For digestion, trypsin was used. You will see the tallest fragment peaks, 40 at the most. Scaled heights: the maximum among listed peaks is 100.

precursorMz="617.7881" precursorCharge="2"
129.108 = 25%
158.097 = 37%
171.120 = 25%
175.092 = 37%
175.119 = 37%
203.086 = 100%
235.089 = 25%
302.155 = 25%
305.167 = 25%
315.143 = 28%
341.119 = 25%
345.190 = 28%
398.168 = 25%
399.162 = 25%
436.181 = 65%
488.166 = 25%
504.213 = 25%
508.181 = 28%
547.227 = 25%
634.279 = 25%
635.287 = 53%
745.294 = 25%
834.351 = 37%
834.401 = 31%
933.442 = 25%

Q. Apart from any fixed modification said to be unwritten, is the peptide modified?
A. Yes. Mods: carbamidomethylation on C9.

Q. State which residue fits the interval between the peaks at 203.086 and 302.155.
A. The step is 99.069; valine (V) has residue mass 99.068 and matches it.

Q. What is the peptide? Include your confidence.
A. MAVVAEPTC[+57.0215]EK [0.99]

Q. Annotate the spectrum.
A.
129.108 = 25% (unassigned)
158.097 = 37% (unassigned)
171.120 = 25% (unassigned)
175.092 = 37% (a2)
175.119 = 37% (unassigned)
203.086 = 100% (b2)
235.089 = 25% (unassigned)
302.155 = 25% (b3)
305.167 = 25% (unassigned)
315.143 = 28% (unassigned)
341.119 = 25% (unassigned)
345.190 = 28% (unassigned)
398.168 = 25% (unassigned)
399.162 = 25% (unassigned)
436.181 = 65% (y3)
488.166 = 25% (unassigned)
504.213 = 25% (unassigned)
508.181 = 28% (unassigned)
547.227 = 25% (unassigned)
634.279 = 25% (y5)
635.287 = 53% (unassigned)
745.294 = 25% (unassigned)
834.351 = 37% (y7)
834.401 = 31% (unassigned)
933.442 = 25% (y8)